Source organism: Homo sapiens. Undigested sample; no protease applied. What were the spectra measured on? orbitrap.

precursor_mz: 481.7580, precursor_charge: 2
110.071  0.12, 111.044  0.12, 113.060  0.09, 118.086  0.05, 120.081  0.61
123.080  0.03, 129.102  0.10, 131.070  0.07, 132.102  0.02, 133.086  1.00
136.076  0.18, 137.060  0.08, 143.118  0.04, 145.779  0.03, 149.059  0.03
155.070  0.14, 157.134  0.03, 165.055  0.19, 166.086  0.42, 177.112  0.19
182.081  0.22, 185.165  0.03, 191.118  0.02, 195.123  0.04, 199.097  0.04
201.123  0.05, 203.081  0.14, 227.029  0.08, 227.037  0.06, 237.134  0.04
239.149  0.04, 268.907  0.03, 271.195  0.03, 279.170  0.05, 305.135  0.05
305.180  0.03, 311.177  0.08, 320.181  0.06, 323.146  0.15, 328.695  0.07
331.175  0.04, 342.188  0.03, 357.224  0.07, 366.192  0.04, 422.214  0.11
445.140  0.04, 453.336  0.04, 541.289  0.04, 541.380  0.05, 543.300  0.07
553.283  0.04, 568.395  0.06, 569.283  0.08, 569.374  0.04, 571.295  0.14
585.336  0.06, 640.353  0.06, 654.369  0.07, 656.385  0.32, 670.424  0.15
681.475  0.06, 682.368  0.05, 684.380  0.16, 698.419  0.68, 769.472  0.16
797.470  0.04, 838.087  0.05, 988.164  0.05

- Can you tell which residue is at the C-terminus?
  Y, tyrosine.

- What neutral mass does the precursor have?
  It comes to 961.501 Da, via (m/z − 1.00728) × 2.

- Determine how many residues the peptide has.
  8 residues long.

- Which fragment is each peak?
  y1 +Y = 182.081, b3 +GQH = 323.146, b4 +V = 422.214, b5 +F = 569.283, b6 +L = 682.368, b3-H2O = 305.135, a5 = 541.289, a6 = 654.369, H immonium = 110.071, F immonium = 120.081, Y immonium = 136.076

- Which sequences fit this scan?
  #1 GQHVFLVY, probable

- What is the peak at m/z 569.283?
  That peak, m/z 569.283, is b5: the first 5 residues (GQHVF), charge 1+.

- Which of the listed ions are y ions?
  y1.

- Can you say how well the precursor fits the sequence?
  We calculate m/z 481.7584, so the error is -0.7 ppm.

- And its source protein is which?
  Midasin (MDN1, Q9NU22), residues 1970 to 1977.